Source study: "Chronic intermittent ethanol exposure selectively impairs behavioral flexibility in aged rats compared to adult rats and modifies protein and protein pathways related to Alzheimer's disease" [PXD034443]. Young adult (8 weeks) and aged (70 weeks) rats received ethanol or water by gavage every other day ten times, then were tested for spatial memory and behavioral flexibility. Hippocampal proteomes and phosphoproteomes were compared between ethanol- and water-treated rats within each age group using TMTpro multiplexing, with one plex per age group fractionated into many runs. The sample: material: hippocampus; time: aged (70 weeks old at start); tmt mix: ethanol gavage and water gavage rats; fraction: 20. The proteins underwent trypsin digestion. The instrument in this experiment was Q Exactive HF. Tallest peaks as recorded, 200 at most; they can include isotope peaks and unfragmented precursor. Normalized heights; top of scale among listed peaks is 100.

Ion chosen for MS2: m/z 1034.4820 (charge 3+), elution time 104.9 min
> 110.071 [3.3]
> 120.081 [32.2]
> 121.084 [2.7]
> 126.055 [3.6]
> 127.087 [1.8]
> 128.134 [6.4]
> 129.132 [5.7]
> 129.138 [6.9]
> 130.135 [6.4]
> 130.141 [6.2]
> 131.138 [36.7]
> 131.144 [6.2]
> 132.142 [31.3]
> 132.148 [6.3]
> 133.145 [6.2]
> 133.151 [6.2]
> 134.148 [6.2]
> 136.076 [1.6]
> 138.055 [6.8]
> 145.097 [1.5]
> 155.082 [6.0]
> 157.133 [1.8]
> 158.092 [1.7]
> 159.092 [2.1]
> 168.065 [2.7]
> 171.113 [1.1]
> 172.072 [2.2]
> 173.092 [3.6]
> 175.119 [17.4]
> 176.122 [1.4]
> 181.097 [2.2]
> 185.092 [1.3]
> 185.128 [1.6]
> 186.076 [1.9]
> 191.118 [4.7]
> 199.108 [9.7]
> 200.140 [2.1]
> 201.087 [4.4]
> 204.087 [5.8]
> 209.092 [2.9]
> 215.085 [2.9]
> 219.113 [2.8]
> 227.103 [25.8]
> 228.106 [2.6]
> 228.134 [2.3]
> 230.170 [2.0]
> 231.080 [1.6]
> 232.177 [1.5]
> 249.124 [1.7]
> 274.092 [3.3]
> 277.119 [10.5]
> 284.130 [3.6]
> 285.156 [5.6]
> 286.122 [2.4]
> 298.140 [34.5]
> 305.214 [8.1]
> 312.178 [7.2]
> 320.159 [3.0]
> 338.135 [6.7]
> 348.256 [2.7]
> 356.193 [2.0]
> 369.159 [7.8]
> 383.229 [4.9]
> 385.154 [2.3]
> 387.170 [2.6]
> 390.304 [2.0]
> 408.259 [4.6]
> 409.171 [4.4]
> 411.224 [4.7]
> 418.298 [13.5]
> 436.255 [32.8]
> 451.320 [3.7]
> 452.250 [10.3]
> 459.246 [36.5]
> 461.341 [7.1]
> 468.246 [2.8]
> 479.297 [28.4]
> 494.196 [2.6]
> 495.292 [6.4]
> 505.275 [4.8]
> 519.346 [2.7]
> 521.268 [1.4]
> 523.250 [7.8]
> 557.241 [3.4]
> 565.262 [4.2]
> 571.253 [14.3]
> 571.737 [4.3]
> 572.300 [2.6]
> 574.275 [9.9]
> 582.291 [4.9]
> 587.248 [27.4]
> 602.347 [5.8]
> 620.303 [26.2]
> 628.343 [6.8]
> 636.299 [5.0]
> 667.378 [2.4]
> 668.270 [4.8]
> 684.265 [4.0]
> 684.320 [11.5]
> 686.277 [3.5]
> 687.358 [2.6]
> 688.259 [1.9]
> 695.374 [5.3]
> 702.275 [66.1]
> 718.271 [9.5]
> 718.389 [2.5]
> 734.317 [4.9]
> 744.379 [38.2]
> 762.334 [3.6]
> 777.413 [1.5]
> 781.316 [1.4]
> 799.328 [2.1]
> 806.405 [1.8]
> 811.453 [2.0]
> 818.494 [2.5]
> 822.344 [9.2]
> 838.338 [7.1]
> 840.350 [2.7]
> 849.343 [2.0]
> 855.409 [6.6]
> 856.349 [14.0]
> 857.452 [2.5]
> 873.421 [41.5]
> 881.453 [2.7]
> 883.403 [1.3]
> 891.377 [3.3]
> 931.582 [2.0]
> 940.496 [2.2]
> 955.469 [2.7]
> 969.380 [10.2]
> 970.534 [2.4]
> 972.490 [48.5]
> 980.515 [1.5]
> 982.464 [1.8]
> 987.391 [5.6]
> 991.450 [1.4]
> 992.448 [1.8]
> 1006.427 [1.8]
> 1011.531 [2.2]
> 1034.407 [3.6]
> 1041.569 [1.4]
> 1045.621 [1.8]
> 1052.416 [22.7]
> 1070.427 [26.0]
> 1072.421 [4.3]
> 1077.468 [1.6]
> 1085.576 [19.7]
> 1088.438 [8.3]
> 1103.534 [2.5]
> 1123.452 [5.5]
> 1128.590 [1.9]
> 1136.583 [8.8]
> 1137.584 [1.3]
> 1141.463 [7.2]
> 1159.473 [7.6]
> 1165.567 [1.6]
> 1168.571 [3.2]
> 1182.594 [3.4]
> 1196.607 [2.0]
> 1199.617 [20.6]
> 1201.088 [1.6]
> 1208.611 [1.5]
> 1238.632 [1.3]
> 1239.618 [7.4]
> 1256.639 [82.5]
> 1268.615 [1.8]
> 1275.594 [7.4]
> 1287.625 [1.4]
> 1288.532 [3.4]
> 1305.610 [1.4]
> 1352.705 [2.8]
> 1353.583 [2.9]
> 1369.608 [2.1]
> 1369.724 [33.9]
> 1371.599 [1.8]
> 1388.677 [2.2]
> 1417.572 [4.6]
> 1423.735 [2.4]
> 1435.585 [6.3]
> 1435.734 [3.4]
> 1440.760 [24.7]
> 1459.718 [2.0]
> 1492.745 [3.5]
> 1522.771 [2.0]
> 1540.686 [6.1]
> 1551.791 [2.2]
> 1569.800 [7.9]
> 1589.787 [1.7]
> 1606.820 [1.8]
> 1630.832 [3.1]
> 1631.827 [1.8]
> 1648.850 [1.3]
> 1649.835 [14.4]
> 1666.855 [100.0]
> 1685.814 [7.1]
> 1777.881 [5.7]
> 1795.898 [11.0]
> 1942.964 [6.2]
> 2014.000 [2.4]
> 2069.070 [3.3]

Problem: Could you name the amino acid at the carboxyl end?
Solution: R = arginine.

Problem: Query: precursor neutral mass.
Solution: The expression (m/z − 1.00728) × 3 evaluates to 3100.424 Da.

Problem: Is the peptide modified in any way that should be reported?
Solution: Yes, as follows: a TMTpro tag on the N-terminus and trioxidation on C2.

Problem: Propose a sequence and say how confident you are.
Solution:
1) [TMTpro]-MC[Trioxidation]DPGMTAFEPEALGNLVEGLDFHR, probability 90%

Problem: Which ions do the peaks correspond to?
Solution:
110.07,imm. H
120.08,imm. F
121.08,imm. F M+1
127.09,PG-CO internal
128.13,reporter ion
129.13,reporter ion
129.14,reporter ion
130.14,reporter ion
130.14,reporter ion
131.14,reporter ion
131.14,reporter ion
132.14,reporter ion
132.15,reporter ion
133.15,reporter ion
133.15,reporter ion
134.15,reporter ion
145.10,TA-CO internal
155.08,PG internal
157.13,AL-CO internal
158.09,y1-NH3
171.11,LG internal
172.07,GN internal
173.09,TA internal
175.12,y1
176.12,y1 M+1
185.13,AL internal
191.12,AF-CO internal
199.11,EP-CO internal
200.14,NL-CO internal
201.09,EA internal
209.09,EP-H2O internal
219.11,AF internal
227.10,EP internal
228.11,EP internal M+1
228.13,NL internal
249.12,FE-CO internal
277.12,FE internal
285.16,LGN internal
286.12,PGM internal
298.14,PEA internal
305.21,cleaved tag
312.18,y2
320.16,TAF internal
356.19,ALGN internal
387.17,PGMT internal
408.26,a1
411.22,PEAL internal
436.26,b1
459.25,y3
468.25,PEALG internal
557.24,y4-NH3
574.28,y4
582.29,PEALGN internal
587.25,b2
620.30,y11-NH3 2+
684.27,b3-H2O
687.36,y5
702.28,b3
744.38,y6
781.32,b4-H2O
799.33,b4
838.34,b5-H2O
855.41,y7-H2O
856.35,b5
873.42,y7
955.47,y8-NH3
969.38,b6-H2O
972.49,y8
987.39,b6
1070.43,b7-H2O
1085.58,y9
1088.44,b7
1141.46,b8-H2O
1159.47,b8
1182.59,y10-NH3
1199.62,y10
1238.63,y11-H2O
1239.62,y11-NH3
1256.64,y11
1288.53,b9-H2O
1352.71,y12-NH3
1369.72,y12
1417.57,b10-H2O
1423.74,y13-NH3
1435.59,b10
1440.76,y13
1551.79,y14-H2O
1569.80,y14
1648.85,y15-H2O
1649.84,y15-NH3
1666.86,y15
1777.88,y16-H2O
1795.90,y16
1942.96,y17
2014.00,y18

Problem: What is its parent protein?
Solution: Calcium/calmodulin-dependent protein kinase type II subunit alpha (Camk2a, P11275), residues 372 to 396.